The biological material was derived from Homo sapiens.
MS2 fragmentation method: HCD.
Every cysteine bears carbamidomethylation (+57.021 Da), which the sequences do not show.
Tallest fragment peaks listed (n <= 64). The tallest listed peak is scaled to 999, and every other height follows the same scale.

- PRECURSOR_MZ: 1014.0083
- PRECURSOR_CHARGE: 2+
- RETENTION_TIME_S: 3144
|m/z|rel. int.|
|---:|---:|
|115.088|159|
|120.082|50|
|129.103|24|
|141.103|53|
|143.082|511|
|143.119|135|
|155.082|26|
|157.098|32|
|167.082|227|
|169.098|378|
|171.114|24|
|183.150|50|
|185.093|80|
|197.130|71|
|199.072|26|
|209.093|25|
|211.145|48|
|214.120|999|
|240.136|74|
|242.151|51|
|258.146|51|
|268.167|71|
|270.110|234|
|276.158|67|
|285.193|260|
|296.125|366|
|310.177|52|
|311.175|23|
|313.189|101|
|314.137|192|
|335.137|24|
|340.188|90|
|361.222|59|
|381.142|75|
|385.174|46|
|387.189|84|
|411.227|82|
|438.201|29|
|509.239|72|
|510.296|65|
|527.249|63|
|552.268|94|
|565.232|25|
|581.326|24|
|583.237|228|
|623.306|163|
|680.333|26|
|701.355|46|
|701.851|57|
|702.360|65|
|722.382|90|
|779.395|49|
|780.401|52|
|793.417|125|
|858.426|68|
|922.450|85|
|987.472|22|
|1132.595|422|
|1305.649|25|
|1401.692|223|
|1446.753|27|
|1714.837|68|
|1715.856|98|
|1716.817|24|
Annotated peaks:
y2	276.158
y4	552.268
y5	623.306
y6	722.382
y7	793.417
y8	922.450
y10	1132.595
y13	1401.692
y13^2	701.355
y16	1714.837
b2	143.082
b3	214.120
b4	313.189
b9	780.401
b14	1305.649
y1-18	129.103
y2-18	258.146
y3-18	387.189
a2	115.088
a4	285.193
int AV-28	143.119
int PG	155.082
int PS-28	157.098
int PS-18	167.082
int AV	171.114
int PL-28	183.150
int PS	185.093
int VP	197.130
int PL	211.145
int AAV	242.151
int AVP	268.167
int PGD	270.110
int PSE-18	296.125
int PSE	314.137
int PLE	340.188
int PLEA	411.227
int PLEAV	510.296
int PSEPGD	583.237
F immonium	120.082
y13^2+i	701.851
First choice: AAAVPSEPGDPLEAVAFEEK (0.99)
Elemental formula: C90H139N21O32
Monoisotopic mass: 2025.9895 Da
Explained intensity: 80%
Order taken from the database: P5-E7, P8-G9, P11-L12, F17-E18, E19-K20